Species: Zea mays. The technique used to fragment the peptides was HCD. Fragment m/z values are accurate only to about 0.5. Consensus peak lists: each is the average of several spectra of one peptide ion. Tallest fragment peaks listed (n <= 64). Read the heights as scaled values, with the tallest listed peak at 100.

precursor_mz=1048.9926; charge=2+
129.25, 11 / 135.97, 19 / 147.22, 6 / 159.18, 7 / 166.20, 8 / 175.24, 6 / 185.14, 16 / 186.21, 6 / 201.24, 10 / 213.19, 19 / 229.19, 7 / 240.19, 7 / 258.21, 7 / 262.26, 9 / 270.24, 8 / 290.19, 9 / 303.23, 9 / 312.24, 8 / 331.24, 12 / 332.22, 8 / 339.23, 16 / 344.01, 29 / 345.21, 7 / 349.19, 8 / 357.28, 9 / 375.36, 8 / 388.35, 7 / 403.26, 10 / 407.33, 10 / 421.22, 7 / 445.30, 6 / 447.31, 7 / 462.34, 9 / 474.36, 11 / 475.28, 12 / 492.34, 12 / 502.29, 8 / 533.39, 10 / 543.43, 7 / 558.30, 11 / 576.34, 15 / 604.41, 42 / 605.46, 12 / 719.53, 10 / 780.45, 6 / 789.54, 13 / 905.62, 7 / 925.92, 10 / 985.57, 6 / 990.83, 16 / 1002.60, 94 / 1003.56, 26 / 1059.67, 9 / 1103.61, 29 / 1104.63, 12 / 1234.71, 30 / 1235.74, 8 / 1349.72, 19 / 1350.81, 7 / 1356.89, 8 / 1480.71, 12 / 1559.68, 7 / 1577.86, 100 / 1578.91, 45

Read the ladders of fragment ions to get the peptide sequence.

Precursor record: m/z 1048.9926 | charge 2+ | neutral mass 2095.971 Da.

The y ions, taken from the C-terminus, build up from water plus a proton (19.018):
y1 175.24: +156.22 = R
y2 262.26: +87.02 = S
y3 349.19: +86.93 = S
y4 462.34: +113.15 = L/I
y5 533.39: +71.05 = A
y6 604.41: +71.02 = A
y7 719.53: +115.12 = D
y9 1002.60: +283.07 = possibly P + W
y10 1103.61: +101.01 = T
y11 1234.71: +131.10 = M
y12 1349.72: +115.01 = D
y13 1480.71: +130.99 = M
y14 1577.86: +97.15 = P
From the final y ion to the full peptide (MH+): 519.12 = unidentified residues

b ladder, read from the N-terminal end, beginning with a proton (1.007):
b2 213.19: +212.18 = possibly D + P, or L/I + V
b3 270.24: +57.05 = G
b4 357.28: +87.04 = S

b 357.28 plus y 1577.86 differs from the neutral mass plus two protons by 162.85 = Y

The steps fix {212.18}GSYPMDMT{283.07}DAALSSR, where a mass stands for residues that they leave open. L = Leu or Ile.

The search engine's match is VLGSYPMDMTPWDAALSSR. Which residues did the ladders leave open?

Gap 212.18 -> VL (212.152)
Gap 283.07 -> PW (283.132)
The peptide's calculated mass is 2095.971 Da.

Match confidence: very strong, 99%
Interpreted peaks:
159.18,immonium W
175.24,y1
185.14,a2
213.19,b2
262.26,y2
270.24,b3
331.24,y3-H2O
339.23,b4-H2O
349.19,y3
357.28,b4
445.30,y4-NH3
462.34,y4
492.34,a5
533.39,y5
543.43,y10-H2O 2+
604.41,y6
605.46,y6 isotope
719.53,y7
780.45,y14-H2O 2+
789.54,y14 2+
985.57,y9-NH3
1002.60,y9
1003.56,y9 isotope
1103.61,y10
1104.63,y10 isotope
1234.71,y11
1235.74,y11 isotope
1349.72,y12
1350.81,y12 isotope
1480.71,y13
1559.68,y14-H2O
1577.86,y14
1578.91,y14 isotope